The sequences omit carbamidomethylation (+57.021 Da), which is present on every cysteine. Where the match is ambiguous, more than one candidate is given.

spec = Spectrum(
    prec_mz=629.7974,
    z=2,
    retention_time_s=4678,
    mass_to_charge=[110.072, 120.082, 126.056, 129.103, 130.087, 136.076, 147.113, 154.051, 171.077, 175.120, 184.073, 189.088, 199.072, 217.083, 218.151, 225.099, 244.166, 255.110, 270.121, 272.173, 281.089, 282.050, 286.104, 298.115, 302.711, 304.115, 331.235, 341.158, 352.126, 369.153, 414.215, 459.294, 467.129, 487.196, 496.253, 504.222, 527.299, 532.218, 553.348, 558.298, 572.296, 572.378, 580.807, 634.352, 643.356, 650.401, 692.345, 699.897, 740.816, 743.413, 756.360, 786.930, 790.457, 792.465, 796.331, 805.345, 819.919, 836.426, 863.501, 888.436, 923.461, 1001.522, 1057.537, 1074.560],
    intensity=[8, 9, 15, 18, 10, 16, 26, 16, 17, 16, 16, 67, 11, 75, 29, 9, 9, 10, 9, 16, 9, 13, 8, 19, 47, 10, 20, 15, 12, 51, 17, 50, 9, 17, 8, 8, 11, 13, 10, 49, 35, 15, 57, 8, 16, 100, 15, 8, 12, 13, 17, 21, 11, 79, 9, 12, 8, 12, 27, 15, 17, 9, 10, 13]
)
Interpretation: NS[Phospho]NAYGIGALAK
Probability correct: 0.99
Mods: phosphorylation on S2
Elemental formula: C51H84N15O20P
Explained intensity: 35%
Bond coverage: 8 of 11
Taxon: Homo sapiens
Precursor neutral mass: 1257.580 Da
Order not shown by the fragments: N1-S2, Y5-G6, G8-A9
What each peak is: 129.103 y1-H2O, 130.087 y1-NH3, 136.076 Y immonium, 147.113 y1, 184.073 b2-H3PO4, 218.151 y2, 282.050 b2, 298.115 b3-H3PO4, 331.235 y3, 369.153 b4-H3PO4, 459.294 y5, 467.129 b4, 532.218 b5-H3PO4, 572.378 y6, 580.807 p-H3PO4 2+, 792.465 y8, 863.501 y9

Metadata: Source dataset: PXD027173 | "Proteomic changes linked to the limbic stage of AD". The sample originates from Homo sapiens. The digestion used trypsin. Spectra from Q Exactive HF, fragmentation method HCD.